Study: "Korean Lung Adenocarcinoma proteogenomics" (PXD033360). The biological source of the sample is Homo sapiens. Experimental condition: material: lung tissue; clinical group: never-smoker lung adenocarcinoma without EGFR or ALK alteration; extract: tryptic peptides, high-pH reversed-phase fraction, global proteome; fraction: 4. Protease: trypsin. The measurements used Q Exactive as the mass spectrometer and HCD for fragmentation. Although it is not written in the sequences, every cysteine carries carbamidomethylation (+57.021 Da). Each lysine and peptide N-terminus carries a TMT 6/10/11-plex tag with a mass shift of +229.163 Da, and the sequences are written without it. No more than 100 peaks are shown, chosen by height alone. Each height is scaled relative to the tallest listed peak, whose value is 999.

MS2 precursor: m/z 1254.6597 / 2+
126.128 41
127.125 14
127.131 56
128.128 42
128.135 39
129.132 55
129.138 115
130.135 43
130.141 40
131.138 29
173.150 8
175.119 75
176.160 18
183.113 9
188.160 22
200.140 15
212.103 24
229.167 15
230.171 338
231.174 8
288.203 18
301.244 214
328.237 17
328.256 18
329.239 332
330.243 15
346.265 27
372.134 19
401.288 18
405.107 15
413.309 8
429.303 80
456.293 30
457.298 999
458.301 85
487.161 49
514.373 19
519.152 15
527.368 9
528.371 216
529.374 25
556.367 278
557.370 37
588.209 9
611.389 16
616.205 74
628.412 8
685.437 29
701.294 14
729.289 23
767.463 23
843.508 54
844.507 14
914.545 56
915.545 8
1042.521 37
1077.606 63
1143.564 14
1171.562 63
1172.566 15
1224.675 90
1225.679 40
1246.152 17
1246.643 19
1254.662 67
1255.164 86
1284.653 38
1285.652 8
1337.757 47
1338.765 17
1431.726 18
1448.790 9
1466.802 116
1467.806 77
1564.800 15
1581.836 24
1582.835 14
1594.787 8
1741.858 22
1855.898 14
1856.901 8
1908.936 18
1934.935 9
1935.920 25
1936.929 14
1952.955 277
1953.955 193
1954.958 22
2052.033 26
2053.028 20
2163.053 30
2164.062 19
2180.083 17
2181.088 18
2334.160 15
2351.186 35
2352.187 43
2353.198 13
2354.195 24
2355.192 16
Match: VQVPNCDEIFYAGTGNLLLR - 99%
PTMs: only the fixed ones
Calculated mass: 2507.3045 Da
Precursor error: +0.1 ppm
Bonds covered: 18 of 19
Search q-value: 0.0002
Assignments:
| m/z | ion |
|---|---|
| 457.30 | b2 |
| 230.17 | whole tag |
| 329.24 | b1 |
| 556.37 | b3 |
| 1952.96 | y17 |
| 528.37 | a3 |
| 301.24 | a1 |
| 1953.96 | y17 isotope |
| 1466.80 | y13 |
| 129.14 | reporter ion |
| 1224.68 | y11 |
| 1255.16 | p++ isotope |
| 458.30 | b2 isotope |
| 429.30 | a2 |
| 1467.81 | y13 isotope |
| 175.12 | y1 |
| 616.21 | int PNCDE |
| 1254.66 | p++ |
| 1077.61 | y10 |
| 1171.56 | b8 |
| 914.55 | y9 |
| 127.13 | reporter ion |
| 129.13 | reporter ion |
| 843.51 | y8 |
| 487.16 | int PNCD |
| 1337.76 | y12 |
| 130.14 | reporter ion |
| 128.13 | reporter ion |
| 126.13 | reporter ion |
| 1225.68 | y11 isotope |
| 130.14 | reporter ion |
| 128.14 | reporter ion |
| 1284.65 | b9 |
| 557.37 | b3 isotope |
| 1042.52 | b7 |
| 2163.05 | y19-NH3 |
| 685.44 | y6 |
| 131.14 | reporter ion |
| 2052.03 | y18 |
| 529.37 | a3 isotope |
| 1935.92 | y17-NH3 |
| 1581.84 | y14 |
| 212.10 | int PN |
| 767.46 | b5 |
| 729.29 | int PNCDEI |
| 1954.96 | y17 2nd isotope |
| 1741.86 | y15 |
| 2053.03 | y18 isotope |
| 1246.64 | p-NH3++ isotope |
| 514.37 | y4 |
| 372.13 | int PNC |
| 2164.06 | y19-NH3 isotope |
| 288.20 | y2 |
| 2181.09 | y19 isotope |
| 401.29 | y3 |
| 1431.73 | b10 |
| 1246.15 | p-NH3++ |
| 1338.77 | y12 isotope |
| 2180.08 | y19 |
| 611.39 | y5-NH3 |
| 519.15 | int NCDE |
| 330.24 | b1 isotope |
| 1172.57 | b8 isotope |
| 1564.80 | y14-NH3 |
| 405.11 | int CDE |
| 1855.90 | y16 |
| 844.51 | y8 isotope |
| 1936.93 | y17-NH3 isotope |
| 1582.84 | y14 isotope |
| 127.13 | reporter ion |
| 1143.56 | a8 |
| 1448.79 | y13-H2O |
| 1934.94 | y17-H2O |
| 915.55 | y9 isotope |
| 1594.79 | b11 |
| 231.17 | whole tag isotope |
| 628.41 | y5 |
| 1856.90 | y16 isotope |
| 1285.65 | b9 isotope |